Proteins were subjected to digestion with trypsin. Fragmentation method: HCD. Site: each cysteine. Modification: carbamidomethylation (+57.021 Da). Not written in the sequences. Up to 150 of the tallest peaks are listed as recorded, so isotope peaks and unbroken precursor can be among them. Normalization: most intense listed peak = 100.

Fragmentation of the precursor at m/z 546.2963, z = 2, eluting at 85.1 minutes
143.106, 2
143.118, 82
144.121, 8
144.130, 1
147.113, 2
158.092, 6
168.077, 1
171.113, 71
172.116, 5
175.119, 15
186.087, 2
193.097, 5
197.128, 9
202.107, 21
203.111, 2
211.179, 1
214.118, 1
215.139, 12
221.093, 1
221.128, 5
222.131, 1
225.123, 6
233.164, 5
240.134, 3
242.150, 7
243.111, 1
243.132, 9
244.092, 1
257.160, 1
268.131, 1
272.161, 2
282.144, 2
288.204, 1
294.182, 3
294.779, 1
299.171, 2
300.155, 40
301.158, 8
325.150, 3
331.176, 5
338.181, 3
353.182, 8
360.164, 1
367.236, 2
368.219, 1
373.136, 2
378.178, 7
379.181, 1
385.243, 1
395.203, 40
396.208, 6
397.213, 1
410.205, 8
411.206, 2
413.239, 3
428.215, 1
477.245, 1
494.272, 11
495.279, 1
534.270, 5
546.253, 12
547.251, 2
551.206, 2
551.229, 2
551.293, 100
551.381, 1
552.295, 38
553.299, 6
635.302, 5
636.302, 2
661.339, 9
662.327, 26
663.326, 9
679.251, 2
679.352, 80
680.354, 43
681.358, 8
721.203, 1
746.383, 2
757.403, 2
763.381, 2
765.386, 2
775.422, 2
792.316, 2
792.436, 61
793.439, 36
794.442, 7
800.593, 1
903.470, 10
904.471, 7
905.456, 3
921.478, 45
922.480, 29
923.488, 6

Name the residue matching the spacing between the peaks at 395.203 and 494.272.
They sit 99.069 apart, and that matches valine (V) (residue mass 99.068).

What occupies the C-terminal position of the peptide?
Arginine (R)

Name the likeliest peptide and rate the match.
GLELQGVGYR - very strong

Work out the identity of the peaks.
143.118 = a2, 144.121 = a2 M+1, 158.092 = y1-NH3, 171.113 = b2, 172.116 = b2 M+1, 175.119 = y1, 186.087 = int(QG), 193.097 = int(GY-CO), 214.118 = int(GVG), 215.139 = int(LE-CO), 221.093 = int(GY), 225.123 = int(LE-H2O), 242.150 = int(LQ), 243.132 = int(LE), 272.161 = a3, 282.144 = b3-H2O, 299.171 = int(LQG), 300.155 = b3, 301.158 = b3 M+1, 338.181 = y2, 378.178 = y3-NH3, 379.181 = y3-NH3 M+1, 385.243 = a4, 395.203 = y3, 396.208 = y3 M+1, 397.213 = y3 M+2, 413.239 = b4, 428.215 = int(ELQG), 477.245 = y4-NH3, 494.272 = y4, 495.279 = y4 M+1, 534.270 = y5-NH3, 551.293 = y5, 552.295 = y5 M+1, 553.299 = y5 M+2, 662.327 = y6-NH3, 663.326 = y6-NH3 M+1, 679.352 = y6, 680.354 = y6 M+1, 681.358 = y6 M+2, 792.436 = y7, 793.439 = y7 M+1, 794.442 = y7 M+2, 903.470 = y8-H2O, 904.471 = y8-H2O M+1, 921.478 = y8, 922.480 = y8 M+1, 923.488 = y8 M+2

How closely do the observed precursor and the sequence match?
Computed m/z 546.2958, giving +0.9 ppm error.